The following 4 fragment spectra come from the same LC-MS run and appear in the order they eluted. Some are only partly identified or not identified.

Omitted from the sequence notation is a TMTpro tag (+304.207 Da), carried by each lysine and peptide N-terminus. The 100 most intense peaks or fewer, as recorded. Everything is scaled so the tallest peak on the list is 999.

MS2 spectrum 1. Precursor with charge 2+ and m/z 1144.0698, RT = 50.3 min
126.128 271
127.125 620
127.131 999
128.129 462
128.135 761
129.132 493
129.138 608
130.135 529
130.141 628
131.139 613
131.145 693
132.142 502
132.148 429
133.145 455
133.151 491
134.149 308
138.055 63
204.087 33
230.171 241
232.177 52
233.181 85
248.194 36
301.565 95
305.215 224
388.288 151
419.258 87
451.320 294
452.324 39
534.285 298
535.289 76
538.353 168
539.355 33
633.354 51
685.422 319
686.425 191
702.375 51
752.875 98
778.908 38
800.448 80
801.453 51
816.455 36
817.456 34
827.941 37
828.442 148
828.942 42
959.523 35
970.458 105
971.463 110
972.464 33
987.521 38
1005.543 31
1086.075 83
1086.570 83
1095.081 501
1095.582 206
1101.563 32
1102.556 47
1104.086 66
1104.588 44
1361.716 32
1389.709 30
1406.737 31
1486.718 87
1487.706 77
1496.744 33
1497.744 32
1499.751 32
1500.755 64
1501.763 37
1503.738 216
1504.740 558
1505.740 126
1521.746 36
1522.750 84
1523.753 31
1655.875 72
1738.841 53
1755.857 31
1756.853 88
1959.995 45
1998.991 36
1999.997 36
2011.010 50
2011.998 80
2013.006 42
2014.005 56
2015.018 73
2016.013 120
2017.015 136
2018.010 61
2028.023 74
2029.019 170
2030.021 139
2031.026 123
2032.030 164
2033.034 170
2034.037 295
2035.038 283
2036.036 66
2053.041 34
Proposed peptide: NDVS[+79.9663]RENSTVDFSK isolated at M+1
Probability: 0.70
Other candidates: NDVSRENST[+79.9663]VDFSK isolated at M+1 0.15; NDVSRENS[+79.9663]TVDFSK isolated at M+1 0.10
The peaks do not settle the modification site.
Organism: Mus musculus
Peaks accounted for, taking the likeliest candidate: [(126.128, "tag reporter"), (127.125, "tag reporter"), (127.131, "tag reporter"), (128.129, "tag reporter"), (128.135, "tag reporter"), (129.132, "tag reporter"), (129.138, "tag reporter"), (130.135, "tag reporter"), (130.141, "tag reporter"), (131.139, "tag reporter"), (131.145, "tag reporter"), (132.142, "tag reporter"), (132.148, "tag reporter"), (133.145, "tag reporter"), (133.151, "tag reporter"), (134.149, "tag reporter"), (305.215, "intact tag"), (419.258, "b1"), (451.320, "y1"), (452.324, "y1 13C"), (534.285, "b2"), (535.289, "b2 13C"), (538.353, "y2"), (539.355, "y2 13C"), (633.354, "b3"), (685.422, "y3"), (686.425, "y3 13C"), (702.375, "b4-H3PO4"), (800.448, "y4"), (801.453, "y4 13C"), (827.941, "y12-H3PO4++"), (828.442, "y12-H3PO4++ 13C"), (828.942, "y12-H3PO4++ 13C2"), (987.521, "b6-H3PO4"), (1101.563, "b7-H3PO4"), (1503.738, "b11-H3PO4"), (1504.740, "b11-H3PO4 13C"), (1505.740, "b11-H3PO4 13C2")]

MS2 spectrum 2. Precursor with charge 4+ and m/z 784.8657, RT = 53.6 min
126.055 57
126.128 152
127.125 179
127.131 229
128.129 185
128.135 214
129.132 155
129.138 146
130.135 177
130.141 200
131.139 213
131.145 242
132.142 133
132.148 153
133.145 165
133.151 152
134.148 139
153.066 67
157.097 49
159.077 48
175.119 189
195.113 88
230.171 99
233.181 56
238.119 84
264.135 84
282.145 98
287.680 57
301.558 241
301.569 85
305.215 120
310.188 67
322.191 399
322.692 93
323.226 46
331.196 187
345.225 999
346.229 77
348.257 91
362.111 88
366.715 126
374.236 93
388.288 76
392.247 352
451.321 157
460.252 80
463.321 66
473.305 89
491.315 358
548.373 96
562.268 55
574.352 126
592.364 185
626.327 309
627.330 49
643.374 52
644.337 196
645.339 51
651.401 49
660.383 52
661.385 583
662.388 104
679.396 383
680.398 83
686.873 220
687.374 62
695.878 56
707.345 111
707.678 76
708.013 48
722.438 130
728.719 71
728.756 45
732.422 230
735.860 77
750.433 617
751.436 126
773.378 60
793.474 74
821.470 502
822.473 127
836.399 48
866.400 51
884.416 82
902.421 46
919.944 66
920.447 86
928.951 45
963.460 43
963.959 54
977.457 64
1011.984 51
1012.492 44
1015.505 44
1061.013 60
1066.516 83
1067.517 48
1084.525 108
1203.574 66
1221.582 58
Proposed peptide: SVTSAAPPS[+79.9663]PAT[+79.9663]THQHSLEEPSN[+0.9840]GIR
Probability: 0.90
Matched intensity: 70% | Organism: Mus musculus
Peaks accounted for: [(126.128, "tag reporter"), (127.125, "tag reporter"), (127.131, "tag reporter"), (128.129, "tag reporter"), (128.135, "tag reporter"), (129.132, "tag reporter"), (129.138, "tag reporter"), (130.135, "tag reporter"), (130.141, "tag reporter"), (131.139, "tag reporter"), (131.145, "tag reporter"), (132.142, "tag reporter"), (132.148, "tag reporter"), (133.145, "tag reporter"), (133.151, "tag reporter"), (134.148, "tag reporter"), (159.077, "internal SA"), (175.119, "y1"), (195.113, "internal PP"), (305.215, "intact tag"), (345.225, "y3"), (346.229, "y3 13C"), (362.111, "internal PPS[+79.9663]"), (392.247, "b1"), (460.252, "y4"), (463.321, "a2"), (473.305, "b2-H2O"), (491.315, "b2"), (574.352, "b3-H2O"), (592.364, "b3"), (626.327, "y6-H2O"), (627.330, "y6-H2O 13C"), (644.337, "y6"), (645.339, "y6 13C"), (651.401, "a4"), (661.385, "b4-H2O"), (662.388, "b4-H2O 13C"), (679.396, "b4"), (680.398, "b4 13C"), (722.438, "a5"), (732.422, "b5-H2O"), (750.433, "b5"), (751.436, "b5 13C"), (773.378, "y7"), (793.474, "a6"), (821.470, "b6"), (822.473, "b6 13C"), (884.416, "y8-H2O"), (902.421, "y8"), (928.951, "y17-H3PO4++"), (1015.505, "y9"), (1084.525, "y10-H2O"), (1221.582, "y11-H2O")]

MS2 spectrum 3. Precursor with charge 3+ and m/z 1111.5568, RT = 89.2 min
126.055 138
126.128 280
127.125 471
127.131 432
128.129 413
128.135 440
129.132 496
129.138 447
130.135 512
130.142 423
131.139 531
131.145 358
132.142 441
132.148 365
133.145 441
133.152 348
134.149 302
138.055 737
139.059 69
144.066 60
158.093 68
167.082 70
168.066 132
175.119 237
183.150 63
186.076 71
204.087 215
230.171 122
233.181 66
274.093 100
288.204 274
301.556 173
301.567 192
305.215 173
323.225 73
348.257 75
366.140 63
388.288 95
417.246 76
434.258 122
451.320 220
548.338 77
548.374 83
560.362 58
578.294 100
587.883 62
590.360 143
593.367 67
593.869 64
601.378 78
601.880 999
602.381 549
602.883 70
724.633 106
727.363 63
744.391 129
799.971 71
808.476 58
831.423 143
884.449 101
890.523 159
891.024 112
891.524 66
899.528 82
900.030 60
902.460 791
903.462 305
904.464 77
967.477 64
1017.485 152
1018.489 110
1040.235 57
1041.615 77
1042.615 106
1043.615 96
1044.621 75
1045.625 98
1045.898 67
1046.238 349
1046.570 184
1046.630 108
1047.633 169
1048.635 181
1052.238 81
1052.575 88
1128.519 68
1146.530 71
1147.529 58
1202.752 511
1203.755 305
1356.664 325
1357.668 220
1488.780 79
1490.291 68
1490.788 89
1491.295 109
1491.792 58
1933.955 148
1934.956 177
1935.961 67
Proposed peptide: ERPKT[+79.9663]PPSNLS[+79.9663]PIEDASPTEELR isolated at M+1
Probability: 0.99
Matched intensity: 69% | Organism: Mus musculus
Peaks accounted for: [(126.128, "tag reporter"), (127.125, "tag reporter"), (127.131, "tag reporter"), (128.129, "tag reporter"), (128.135, "tag reporter"), (129.132, "tag reporter"), (129.138, "tag reporter"), (130.135, "tag reporter"), (130.142, "tag reporter"), (131.139, "tag reporter"), (131.145, "tag reporter"), (132.142, "tag reporter"), (132.148, "tag reporter"), (133.145, "tag reporter"), (133.152, "tag reporter"), (134.149, "tag reporter"), (158.093, "y1-NH3"), (175.119, "y1"), (288.204, "y2"), (305.215, "intact tag"), (417.246, "y3"), (434.258, "b1"), (560.362, "b4++"), (590.360, "b2"), (601.880, "b5-H3PO4++"), (602.381, "b5-H3PO4++ 13C"), (602.883, "b5-H3PO4++ 13C2"), (727.363, "y6-NH3"), (744.391, "y6"), (831.423, "y7"), (884.449, "y8-H2O"), (902.460, "y8"), (903.462, "y8 13C"), (904.464, "y8 13C2"), (967.477, "y18-H3PO4++"), (1017.485, "y9"), (1018.489, "y9 13C"), (1128.519, "y10-H2O"), (1146.530, "y10"), (1147.529, "y10 13C"), (1202.752, "b5-H3PO4"), (1203.755, "b5-H3PO4 13C"), (1356.664, "y12"), (1357.668, "y12 13C"), (1933.955, "y18-H3PO4"), (1934.956, "y18-H3PO4 13C"), (1935.961, "y18-H3PO4 13C2")]

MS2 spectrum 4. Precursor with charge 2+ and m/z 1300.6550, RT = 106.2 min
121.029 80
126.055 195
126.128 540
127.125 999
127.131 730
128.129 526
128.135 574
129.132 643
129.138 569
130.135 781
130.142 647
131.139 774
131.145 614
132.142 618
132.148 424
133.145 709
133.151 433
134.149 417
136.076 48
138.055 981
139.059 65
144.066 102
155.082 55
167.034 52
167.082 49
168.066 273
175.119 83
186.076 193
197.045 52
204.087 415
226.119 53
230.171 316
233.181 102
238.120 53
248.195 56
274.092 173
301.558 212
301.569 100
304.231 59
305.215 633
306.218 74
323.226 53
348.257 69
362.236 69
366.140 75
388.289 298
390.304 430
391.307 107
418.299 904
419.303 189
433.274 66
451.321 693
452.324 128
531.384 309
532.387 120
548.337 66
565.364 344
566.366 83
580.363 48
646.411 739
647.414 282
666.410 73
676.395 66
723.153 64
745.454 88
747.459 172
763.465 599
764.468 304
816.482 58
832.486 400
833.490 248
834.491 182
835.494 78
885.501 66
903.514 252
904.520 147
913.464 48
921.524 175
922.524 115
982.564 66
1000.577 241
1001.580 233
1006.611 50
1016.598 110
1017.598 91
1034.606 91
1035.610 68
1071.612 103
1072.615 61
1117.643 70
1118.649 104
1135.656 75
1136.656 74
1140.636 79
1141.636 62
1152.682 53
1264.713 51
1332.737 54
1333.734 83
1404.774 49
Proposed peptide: ILDTSSLTQS[+79.9663]APAS[+79.9663]PTNK isolated at M+1
Probability: 0.95
Matched intensity: 79% | Organism: Mus musculus
Peaks accounted for: [(126.128, "tag reporter"), (127.125, "tag reporter"), (127.131, "tag reporter"), (128.129, "tag reporter"), (128.135, "tag reporter"), (129.132, "tag reporter"), (129.138, "tag reporter"), (130.135, "tag reporter"), (130.142, "tag reporter"), (131.139, "tag reporter"), (131.145, "tag reporter"), (132.142, "tag reporter"), (132.148, "tag reporter"), (133.145, "tag reporter"), (133.151, "tag reporter"), (134.149, "tag reporter"), (305.215, "intact tag"), (306.218, "intact tag 13C"), (390.304, "a1"), (391.307, "a1 13C"), (418.299, "b1"), (419.303, "b1 13C"), (451.321, "y1"), (452.324, "y1 13C"), (531.384, "b2"), (532.387, "b2 13C"), (548.337, "y2-NH3"), (565.364, "y2"), (566.366, "y2 13C"), (646.411, "b3"), (647.414, "b3 13C"), (666.410, "y3"), (745.454, "y4-H2O"), (747.459, "b4"), (763.465, "y4"), (764.468, "y4 13C"), (816.482, "b5-H2O"), (832.486, "y5-H3PO4"), (833.490, "y5-H3PO4 13C"), (834.491, "y5-H3PO4 13C2"), (835.494, "y5-H3PO4 13C3"), (903.514, "b6-H2O"), (904.520, "b6-H2O 13C"), (921.524, "b6"), (922.524, "b6 13C"), (1000.577, "y7-H3PO4"), (1001.580, "y7-H3PO4 13C"), (1006.611, "a7"), (1016.598, "b7-H2O"), (1017.598, "b7-H2O 13C"), (1034.606, "b7"), (1035.610, "b7 13C"), (1071.612, "y8-H3PO4"), (1072.615, "y8-H3PO4 13C"), (1117.643, "b8-H2O"), (1118.649, "b8-H2O 13C"), (1135.656, "b8"), (1136.656, "b8 13C"), (1332.737, "b10-H3PO4"), (1333.734, "b10-H3PO4 13C")]

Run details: Origin (species): Mus musculus. Brains lysed, digested, labeled with 16 TMT tags and pooled; basic pH RP fractionation, 95% phosphopeptide enrichment and 5% whole proteome; nano-LC 2.5 h (proteome) or 4 h (phospho) gradient on Q Exactive HF. Sample details: material: brain. Proteolysis: trypsin. The peptide ions were fragmented by HCD; the mass spectrometer was Q Exactive HF.